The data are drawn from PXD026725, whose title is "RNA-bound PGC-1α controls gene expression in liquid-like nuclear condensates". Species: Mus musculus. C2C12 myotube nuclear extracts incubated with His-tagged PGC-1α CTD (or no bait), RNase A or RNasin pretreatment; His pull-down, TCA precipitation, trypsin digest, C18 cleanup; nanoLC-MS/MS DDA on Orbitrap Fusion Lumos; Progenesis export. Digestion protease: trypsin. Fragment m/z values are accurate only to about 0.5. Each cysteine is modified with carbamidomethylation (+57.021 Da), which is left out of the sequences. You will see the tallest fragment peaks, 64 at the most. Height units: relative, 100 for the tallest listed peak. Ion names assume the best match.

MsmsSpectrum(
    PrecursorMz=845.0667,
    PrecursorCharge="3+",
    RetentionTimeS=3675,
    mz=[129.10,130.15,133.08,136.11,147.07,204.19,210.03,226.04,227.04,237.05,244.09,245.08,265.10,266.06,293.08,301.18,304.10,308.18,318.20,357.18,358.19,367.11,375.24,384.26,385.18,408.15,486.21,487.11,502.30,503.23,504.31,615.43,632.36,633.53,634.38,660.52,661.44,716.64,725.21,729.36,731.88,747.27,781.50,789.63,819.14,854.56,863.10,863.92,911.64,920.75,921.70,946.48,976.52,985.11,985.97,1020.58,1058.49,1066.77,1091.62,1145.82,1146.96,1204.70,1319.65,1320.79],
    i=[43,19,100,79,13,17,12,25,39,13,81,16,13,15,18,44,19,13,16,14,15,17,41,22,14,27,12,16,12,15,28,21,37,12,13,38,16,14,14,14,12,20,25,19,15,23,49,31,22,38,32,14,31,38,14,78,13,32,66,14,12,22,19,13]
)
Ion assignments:
y1 +K: 147.07
y2 +G: 204.19
y3 +N: 318.20
y4 +G: 375.24
y5 +E: 504.31
y6 +K: 632.36
y7 +D: 747.27
y12: 1319.65
y12 2+: 660.52
y13 2+ +E: 725.21
y14 2+ +L: 781.50
y15 2+ +Y: 863.10
y16 2+ +D: 920.75
y17 2+ +E: 985.11
y18 2+ +Y: 1066.77
y20 2+ +GT: 1145.82
b2 +DQ: 244.09
b3 +G: 301.18
y1-H2O: 129.10
y4-H2O: 357.18
y4-NH3: 358.19
y6-NH3: 615.43
y7-H2O: 729.36
y16-H2O 2+: 911.64
b2-H2O: 226.04
b4-H2O: 384.26
Imm-Y: 136.11
y6 iso1: 633.53
y12 iso1: 1320.79
Sequence: DQGTYEDYLEGLRVFDKEGNGK (confidence 0.99)
Modifications: none; Error: +0.6 ppm; Protein's organism: Mus musculus; Precursor neutral mass: 2532.178 Da; Order not shown by the fragments: D1-Q2, G11-F15